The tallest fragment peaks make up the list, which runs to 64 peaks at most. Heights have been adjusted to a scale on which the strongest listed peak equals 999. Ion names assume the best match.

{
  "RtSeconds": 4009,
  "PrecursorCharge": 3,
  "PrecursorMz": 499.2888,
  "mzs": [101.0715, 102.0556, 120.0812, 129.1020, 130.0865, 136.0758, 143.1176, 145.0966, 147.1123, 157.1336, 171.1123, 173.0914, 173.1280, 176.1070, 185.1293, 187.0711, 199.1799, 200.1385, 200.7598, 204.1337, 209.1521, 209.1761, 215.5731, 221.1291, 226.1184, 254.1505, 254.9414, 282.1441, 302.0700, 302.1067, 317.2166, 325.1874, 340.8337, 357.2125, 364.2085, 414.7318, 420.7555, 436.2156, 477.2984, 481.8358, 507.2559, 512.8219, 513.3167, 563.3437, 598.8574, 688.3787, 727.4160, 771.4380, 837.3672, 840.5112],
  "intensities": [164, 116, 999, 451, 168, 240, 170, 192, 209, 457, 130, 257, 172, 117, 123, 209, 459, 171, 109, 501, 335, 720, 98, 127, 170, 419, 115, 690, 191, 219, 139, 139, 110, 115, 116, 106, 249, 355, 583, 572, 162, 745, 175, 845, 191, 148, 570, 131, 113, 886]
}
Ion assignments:
a1 102.0556
y1-18 129.1020
y1-17 130.0865
internal GL-28 143.1176
internal AT-28 145.0966
y1 147.1123
internal LA-28 157.1336
internal GL 171.1123
internal AT 173.0914
internal LA 185.1293
b2 187.0711
y2 204.1337
b3-18 282.1441
internal LATA 357.2125
y7(2+) 364.2085
y8(2+) 420.7555
y9(2+) 477.2984
y10(2+) 512.8219
y11(2+) 563.3437
y12(2+) 598.8574
y7 727.4160
y8 840.5112
Peptide: EGLATAIIGRPNVGK (prob. 0.99)
PTMs: none | Elemental formula: C65H114N20O20 | Calculated monoisotopic mass: 1494.8518 Da | Mass error: -4.8 ppm | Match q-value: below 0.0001 | Order not shown by the fragments: E1-G2, G9-V13

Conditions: Protease for the digest: trypsin. Instrument used: Q Exactive HF. Fragmentation used: HCD.